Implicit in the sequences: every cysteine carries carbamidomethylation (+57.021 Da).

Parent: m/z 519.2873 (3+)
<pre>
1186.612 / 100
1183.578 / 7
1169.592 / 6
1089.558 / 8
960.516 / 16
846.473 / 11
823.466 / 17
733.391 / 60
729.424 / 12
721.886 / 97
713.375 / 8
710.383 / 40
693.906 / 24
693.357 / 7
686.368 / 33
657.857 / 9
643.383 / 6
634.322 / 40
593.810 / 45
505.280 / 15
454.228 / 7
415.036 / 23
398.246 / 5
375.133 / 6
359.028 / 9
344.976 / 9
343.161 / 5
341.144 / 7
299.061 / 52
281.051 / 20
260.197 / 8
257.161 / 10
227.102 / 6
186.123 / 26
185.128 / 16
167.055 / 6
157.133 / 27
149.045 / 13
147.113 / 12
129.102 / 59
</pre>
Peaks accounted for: 147.113 [y1 +K]; 260.197 [y2 +I]; 505.280 [y4 +NM]; 634.322 [y5 +E]; 733.391 [y6 +V]; 846.473 [y7 +I]; 960.516 [y8 +N]; 1089.558 [y9 +E]; 1186.612 [y10 +P]; 593.810 [y10++]; 657.857 [y11++ +K]; 686.368 [y12++ +G]; 721.886 [y13++ +A]; 185.128 [b2 +IA]; 710.383 [b7]; 823.466 [b8 +I]; 129.102 [y1-H2O]; 1169.592 [y10-NH3]; 713.375 [y13-NH3++]; 693.357 [b7-NH3]; 157.133 [a2]; 186.123 [internal-GK]; 227.102 [internal-PE]; 257.161 [internal-AGK]; 341.144 [internal-PEN]; 343.161 [internal-VEN]; 375.133 [internal-ENM]; 454.228 [internal-PENI]
Top candidate: IAGKPENIVENMIK, near certain
Formula: C68H118N18O21S
Calculated mass: 1554.8440 Da
Bonds covered: 12 of 13
Order not fixed by the main ion series: N11-M12

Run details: Proteins were subjected to digestion with trypsin. The mass spectrometer used was LTQ Orbitrap Elite, with HCD as the fragmentation method.